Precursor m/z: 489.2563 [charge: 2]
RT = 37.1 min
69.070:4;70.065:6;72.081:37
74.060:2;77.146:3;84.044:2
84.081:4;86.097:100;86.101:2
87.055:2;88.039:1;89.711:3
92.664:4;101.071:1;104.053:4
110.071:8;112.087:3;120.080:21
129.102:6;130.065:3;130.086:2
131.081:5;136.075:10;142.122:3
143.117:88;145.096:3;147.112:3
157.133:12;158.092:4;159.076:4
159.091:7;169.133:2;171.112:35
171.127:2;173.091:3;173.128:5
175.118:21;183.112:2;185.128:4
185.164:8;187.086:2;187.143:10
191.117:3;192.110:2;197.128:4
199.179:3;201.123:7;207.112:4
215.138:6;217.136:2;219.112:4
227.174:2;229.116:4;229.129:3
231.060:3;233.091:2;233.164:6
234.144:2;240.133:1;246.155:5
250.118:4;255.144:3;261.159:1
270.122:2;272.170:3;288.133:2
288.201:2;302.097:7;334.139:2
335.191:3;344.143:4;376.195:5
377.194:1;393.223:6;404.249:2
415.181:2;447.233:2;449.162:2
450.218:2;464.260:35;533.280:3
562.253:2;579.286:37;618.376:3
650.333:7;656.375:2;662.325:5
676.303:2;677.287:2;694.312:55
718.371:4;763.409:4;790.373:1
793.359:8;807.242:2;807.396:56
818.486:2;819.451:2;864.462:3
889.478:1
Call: AVIDDAFAR
Match probability: 0.99
Modifications: none; Chemical formula: C43H68N12O14; Monoisotopic mass: 976.4978 Da; Precursor mass error: +0.3 ppm; Share of listed intensity explained: 69%; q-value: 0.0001; Protein match: Matrix metalloproteinase-9 (MMP9, P14780); Taxon: Homo sapiens; Measured neutral mass: 976.498 Da; Order not shown by the fragments: A1-V2
What each peak is: V immonium = 72.08, L/I immonium = 86.10, D immonium = 88.04, R-17 immonium = 112.09, F immonium = 120.08, a2 = 143.12, y1-17 = 158.09, b2 = 171.11, y1 = 175.12, AF-28 internal = 191.12, ID-28 internal = 201.12, AF internal = 219.11, ID internal = 229.12, y2-17 = 229.13, DD internal = 231.06, y2 = 246.16, DDA internal = 302.10, DAF internal = 334.14, IDD internal = 344.14, y3-17 = 376.20, y3 = 393.22, IDDA internal = 415.18, y4-17 = 447.23, DDAF internal = 449.16, y4 = 464.26, y5 = 579.29, y6-18 = 676.30, y6-17 = 677.29, y6 = 694.31, y7-17 = 790.37, y7 = 807.40

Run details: Sample: Homo sapiens. Saliva from people presenting with symptoms suggestive of tuberculosis was profiled by label-free shotgun proteomics to find candidate diagnostic protein biomarkers. Eleven confirmed TB cases were age-matched with eleven patients with other respiratory diseases, and pooled TB and non-TB samples were also run. The sample: material: saliva. Digestion protease: trypsin. Instrument: Q Exactive (fragmentation by HCD).